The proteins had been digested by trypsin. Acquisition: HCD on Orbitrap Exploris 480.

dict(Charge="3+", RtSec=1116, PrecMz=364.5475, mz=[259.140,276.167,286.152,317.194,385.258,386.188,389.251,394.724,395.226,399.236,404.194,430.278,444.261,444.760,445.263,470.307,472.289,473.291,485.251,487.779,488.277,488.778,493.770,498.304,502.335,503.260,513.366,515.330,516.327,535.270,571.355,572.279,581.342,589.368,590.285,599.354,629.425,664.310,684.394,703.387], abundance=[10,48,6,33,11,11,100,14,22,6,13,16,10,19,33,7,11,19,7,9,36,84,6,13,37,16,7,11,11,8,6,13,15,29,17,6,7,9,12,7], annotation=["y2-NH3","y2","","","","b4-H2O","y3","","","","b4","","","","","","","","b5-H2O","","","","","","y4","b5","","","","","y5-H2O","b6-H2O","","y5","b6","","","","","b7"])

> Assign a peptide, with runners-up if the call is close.
1) KMGSVSLLTR: near certain, 99%
Looks chimeric with: KWGYELAAR/3 at m/z 365.20, with 317.194: y3, 430.278: y4, 535.270: b4, 664.310: b5